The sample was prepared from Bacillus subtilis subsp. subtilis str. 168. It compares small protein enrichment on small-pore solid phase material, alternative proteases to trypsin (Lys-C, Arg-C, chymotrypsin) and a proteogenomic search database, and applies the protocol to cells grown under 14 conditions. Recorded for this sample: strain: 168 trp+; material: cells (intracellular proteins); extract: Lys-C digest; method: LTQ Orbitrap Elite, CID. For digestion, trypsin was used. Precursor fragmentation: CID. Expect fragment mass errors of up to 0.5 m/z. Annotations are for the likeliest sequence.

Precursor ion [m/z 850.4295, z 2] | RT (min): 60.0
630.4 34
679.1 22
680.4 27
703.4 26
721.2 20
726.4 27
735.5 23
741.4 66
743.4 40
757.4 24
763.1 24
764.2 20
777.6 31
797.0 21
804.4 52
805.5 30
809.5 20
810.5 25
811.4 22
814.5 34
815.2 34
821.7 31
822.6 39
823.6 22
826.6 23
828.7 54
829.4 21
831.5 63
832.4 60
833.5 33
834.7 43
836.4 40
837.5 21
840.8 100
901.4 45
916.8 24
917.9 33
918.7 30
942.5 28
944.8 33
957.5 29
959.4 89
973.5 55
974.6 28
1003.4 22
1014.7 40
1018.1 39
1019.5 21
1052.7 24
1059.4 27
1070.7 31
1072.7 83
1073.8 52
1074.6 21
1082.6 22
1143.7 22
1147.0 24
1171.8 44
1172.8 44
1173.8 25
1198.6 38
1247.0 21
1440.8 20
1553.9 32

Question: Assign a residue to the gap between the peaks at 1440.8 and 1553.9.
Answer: The separation is 113.1, consistent with leucine or isoleucine (L/I) at residue mass 113.1.

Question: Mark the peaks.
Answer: y5 630.4, y6-NH3 726.4, b7 741.4, y6 743.4, b8-H2O 810.5, y8-NH3 942.5, b9 957.5, y8 959.4, y9 1072.7, y9 13C 1073.8, b11 1198.6, b13 1440.8, b14 1553.9

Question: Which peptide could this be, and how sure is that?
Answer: EGAEQIISEIQNQLQ
How sure: 99%
Next best: none found

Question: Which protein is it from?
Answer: Transition state regulatory protein AbrB (abrB, P08874), residues 79 to 93.